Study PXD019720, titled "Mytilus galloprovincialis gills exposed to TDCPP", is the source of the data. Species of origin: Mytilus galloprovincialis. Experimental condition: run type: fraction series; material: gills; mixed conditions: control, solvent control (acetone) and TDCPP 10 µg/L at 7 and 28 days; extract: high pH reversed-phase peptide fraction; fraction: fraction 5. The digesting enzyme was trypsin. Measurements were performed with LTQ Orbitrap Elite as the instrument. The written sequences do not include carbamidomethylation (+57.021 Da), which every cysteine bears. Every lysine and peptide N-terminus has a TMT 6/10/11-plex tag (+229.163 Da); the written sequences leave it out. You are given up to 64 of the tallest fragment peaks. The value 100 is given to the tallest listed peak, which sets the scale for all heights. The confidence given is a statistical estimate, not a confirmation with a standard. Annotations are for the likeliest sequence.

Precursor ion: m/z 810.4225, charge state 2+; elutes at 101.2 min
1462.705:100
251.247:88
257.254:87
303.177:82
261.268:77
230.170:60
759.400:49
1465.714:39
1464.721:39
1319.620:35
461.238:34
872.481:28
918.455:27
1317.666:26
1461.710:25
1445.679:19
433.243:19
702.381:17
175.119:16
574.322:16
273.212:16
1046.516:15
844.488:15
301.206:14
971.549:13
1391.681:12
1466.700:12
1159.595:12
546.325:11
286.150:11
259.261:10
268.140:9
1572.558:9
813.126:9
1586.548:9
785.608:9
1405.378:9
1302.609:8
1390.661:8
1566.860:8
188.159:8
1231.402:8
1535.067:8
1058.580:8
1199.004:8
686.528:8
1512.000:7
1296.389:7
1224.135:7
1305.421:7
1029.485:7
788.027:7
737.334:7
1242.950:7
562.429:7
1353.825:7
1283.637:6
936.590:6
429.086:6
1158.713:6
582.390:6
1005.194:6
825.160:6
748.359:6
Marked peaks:
175.119: y1+
230.170: whole tag
273.212: a1+
286.150: y2-NH3+
301.206: b1+
303.177: y2+
433.243: a2+
461.238: b2+
546.325: a3+
574.322: b3+
702.381: b4+
748.359: y7+
759.400: b5+
844.488: a6+
872.481: b6+
918.455: y9+
971.549: b7+
1029.485: y10-NH3+
1046.516: y10+
1058.580: b8+
1159.595: y11+
1302.609: y12-NH3+
1317.666: b11+
1319.620: y12+
Candidates, best first:
1. ACIQGLVSSGDQR, firm
Mass error: +0.3 ppm | Backbone bonds with an ion: 10 of 12 | Protein: TNF receptor-associated factor 2 (MGAL_10B080022, A0A8B6E7Q3) | Taxon: Mytilus galloprovincialis | Precursor neutral mass: 1618.830 Da | Order not shown by the fragments: S9-D11